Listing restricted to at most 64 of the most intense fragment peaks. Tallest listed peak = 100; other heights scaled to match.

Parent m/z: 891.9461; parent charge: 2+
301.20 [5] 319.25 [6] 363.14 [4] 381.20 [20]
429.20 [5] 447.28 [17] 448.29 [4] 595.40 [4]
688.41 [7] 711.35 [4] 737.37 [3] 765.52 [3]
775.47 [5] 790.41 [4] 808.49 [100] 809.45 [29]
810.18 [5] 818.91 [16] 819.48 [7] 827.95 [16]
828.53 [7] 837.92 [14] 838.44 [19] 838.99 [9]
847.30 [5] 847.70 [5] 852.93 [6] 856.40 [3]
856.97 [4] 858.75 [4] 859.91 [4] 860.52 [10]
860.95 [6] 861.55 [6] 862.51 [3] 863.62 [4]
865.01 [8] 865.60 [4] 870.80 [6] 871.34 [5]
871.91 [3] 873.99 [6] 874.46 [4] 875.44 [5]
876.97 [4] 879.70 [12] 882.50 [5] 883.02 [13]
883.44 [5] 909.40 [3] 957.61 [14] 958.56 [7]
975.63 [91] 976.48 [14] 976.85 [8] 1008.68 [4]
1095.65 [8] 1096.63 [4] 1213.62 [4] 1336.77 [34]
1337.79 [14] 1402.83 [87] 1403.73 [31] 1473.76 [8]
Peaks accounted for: 447.28 (y3) | 711.35 (y5) | 808.49 (y6) | 1008.68 (y8) | 1095.65 (y9) | 1402.83 (y12) | 827.95 (y14++) | 381.20 (b3) | 688.41 (b6) | 775.47 (b7) | 862.51 (b8) | 975.63 (b9) | 1336.77 (b12) | 1473.76 (b13) | 790.41 (y6-H2O) | 957.61 (b9-H2O) | 818.91 (b14++ or y14-H2O++) | 883.02 (p-H2O++) | 448.29 (y3 isotope) | 809.45 (y6 isotope) | 976.48 (b9 isotope) | 1096.63 (y9 isotope) | 1337.79 (b12 isotope) | 1403.73 (y12 isotope)
Best match: KHDPPLSSIPC(triox)LHYK - very likely, 85%
Modifications: trioxidation on C11
Formula: C79H123N21O24S
Monoisotopic mass: 1781.8771 Da
Matched intensity: 70%
Bond coverage: 9 of 14
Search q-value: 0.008
From protein: Microprocessor complex subunit DGCR8 (DGCR8, Q8WYQ5)
Residues: 342-356
Residues whose order the peaks leave open: H2-D3, P4-L6, C11-L12, Y14-K15

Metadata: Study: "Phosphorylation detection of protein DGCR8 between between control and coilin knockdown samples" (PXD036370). Species sampled: Homo sapiens. Experimental condition: material: DGCR8 protein gel band; genotype: control; extract: in-gel tryptic digest. For digestion, trypsin was used. The instrument was Orbitrap Fusion, and the fragmentation method was CID. Fragment tolerance: 0.5 m/z.